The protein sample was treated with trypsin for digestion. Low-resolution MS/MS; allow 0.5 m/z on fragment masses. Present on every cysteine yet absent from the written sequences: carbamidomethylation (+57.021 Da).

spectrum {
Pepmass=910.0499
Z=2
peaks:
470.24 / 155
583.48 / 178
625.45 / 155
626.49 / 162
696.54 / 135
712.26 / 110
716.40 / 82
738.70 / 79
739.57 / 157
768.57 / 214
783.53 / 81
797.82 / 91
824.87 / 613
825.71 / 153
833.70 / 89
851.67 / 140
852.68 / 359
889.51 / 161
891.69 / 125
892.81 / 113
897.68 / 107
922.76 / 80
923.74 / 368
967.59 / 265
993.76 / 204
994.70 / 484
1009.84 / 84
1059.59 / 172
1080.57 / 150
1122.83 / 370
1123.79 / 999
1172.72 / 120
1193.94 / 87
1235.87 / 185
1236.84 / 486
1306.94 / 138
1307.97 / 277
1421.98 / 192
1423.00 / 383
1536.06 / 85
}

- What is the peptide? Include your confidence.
  1. AVLIDAIEAALITAYK[Label:13C(6)15N(2)]K[Label:13C(6)15N(2)]: 99%

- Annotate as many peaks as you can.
  1123.79 (y10), 824.87 (y15(2+)), 1236.84 (y11), 994.70 (y9), 1423.00 (y13), 923.74 (y8), 852.68 (y7), 1307.97 (y12), 967.59 (b10), 768.57 (y14(2+)), 583.48 (b6), 626.49 (y5), 739.57 (y6), 696.54 (b7), 712.26 (y13(2+)), 1193.94 (b12), 1536.06 (y14)

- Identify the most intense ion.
  mz=1123.79; ion=y10; description=the last 10 residues (EAALITAYKK), charge 1+

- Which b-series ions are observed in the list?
  b6, b7, b10 and b12.